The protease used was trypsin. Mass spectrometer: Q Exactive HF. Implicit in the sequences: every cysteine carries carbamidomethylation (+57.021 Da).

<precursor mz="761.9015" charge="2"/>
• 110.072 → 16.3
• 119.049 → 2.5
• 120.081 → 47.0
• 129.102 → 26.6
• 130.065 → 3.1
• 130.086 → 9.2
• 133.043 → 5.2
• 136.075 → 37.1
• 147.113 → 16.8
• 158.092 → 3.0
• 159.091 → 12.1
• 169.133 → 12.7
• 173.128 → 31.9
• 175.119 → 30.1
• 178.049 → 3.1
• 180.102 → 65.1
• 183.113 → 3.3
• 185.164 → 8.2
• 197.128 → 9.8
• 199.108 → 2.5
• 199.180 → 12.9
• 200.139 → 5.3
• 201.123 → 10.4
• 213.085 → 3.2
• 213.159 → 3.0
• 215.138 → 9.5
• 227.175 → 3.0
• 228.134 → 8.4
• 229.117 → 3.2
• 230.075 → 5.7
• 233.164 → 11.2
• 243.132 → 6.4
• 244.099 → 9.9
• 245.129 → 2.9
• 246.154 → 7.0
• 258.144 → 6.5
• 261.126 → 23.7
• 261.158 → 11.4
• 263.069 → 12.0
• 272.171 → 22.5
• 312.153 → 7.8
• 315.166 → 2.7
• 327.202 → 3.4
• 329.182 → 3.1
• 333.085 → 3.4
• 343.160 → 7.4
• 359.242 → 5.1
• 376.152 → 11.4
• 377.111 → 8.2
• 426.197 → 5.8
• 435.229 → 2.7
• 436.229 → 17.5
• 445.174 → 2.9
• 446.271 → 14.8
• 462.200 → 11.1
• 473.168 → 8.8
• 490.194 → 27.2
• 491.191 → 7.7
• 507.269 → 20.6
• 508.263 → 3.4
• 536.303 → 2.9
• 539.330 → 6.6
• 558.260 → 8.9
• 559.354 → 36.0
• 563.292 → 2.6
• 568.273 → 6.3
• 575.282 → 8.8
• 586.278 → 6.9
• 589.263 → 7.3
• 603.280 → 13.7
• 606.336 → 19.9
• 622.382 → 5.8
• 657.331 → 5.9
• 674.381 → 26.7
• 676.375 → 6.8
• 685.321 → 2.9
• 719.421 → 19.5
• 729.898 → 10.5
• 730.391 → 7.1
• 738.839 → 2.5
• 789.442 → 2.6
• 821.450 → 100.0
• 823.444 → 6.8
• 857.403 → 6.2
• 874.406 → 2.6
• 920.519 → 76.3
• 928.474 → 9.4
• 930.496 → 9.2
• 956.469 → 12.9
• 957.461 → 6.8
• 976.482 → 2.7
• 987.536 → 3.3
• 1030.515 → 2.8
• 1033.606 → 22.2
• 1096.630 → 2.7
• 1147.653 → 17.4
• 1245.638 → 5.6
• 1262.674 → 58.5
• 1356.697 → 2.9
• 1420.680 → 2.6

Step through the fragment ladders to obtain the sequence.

The precursor has m/z 761.9015 and charge 2+, which gives a neutral mass of 1521.788 Da.

From the C-terminus, the y series, with water plus one proton (19.018) as its origin:
y1 175.119: +156.101 = R
y2 246.154: +71.035 = A
y3 359.242: +113.088 = L/I
y4 446.271: +87.029 = S
y5 559.354: +113.083 = L/I
y6 674.381: +115.027 = D
y7 821.450: +147.069 = F
y8 920.519: +99.069 = V
y9 1033.606: +113.087 = L/I
y10 1147.653: +114.047 = N
y11 1262.674: +115.021 = D
Remainder from the last y ion to MH+: 260.12 = a gap (could be L/I + M(+15.99), or P + Y, in either order)

b ladder, starting at 1.007 for a proton, read from the N-terminus:
b2 261.126: +260.119 = a gap (could be L/I + M(+15.99), or P + Y, in either order)
b3 376.152: +115.026 = D
b4 490.194: +114.042 = N
b5 603.280: +113.086 = L/I

What the steps support is (260.119 Da)DNLVFDLSLAR; they leave the rest open. I and L are not distinguished.

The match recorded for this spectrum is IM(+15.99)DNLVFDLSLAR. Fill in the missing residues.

260.119: IM(+15.99), 260.119 by calculation
Calculated mass 1521.786 Da; observed 1521.788 Da.

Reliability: 0.99
Labelled peaks: imm(F) (120.081), y1-17 (158.092), internal LS-28 (173.128), y1 (175.119), internal LS-18 (183.113), internal LV-28 (185.164), b2-64 (197.128), internal NL-28 (200.139), internal LS (201.123), internal LV (213.159), internal NL (228.134), internal DL (229.117), internal DN (230.075), y2 (246.154), b2 (261.126), internal M(+15.99)D (263.069), b3-64 (312.153), internal NLV (327.202), y6-17^2 (329.182), internal DNL (343.160), y3 (359.242), b3 (376.152), internal M(+15.99)DN (377.111), b4-64 (426.197), y4 (446.271), a4 (462.200), b4-17 (473.168), b4 (490.194), y5 (559.354), a5 (575.282), b5 (603.280), y6 (674.381), b6-17 (685.321), prec-64^2 (729.898), y7 (821.450), y8 (920.519), y9 (1033.606), y10 (1147.653), y11-17 (1245.638), y11 (1262.674)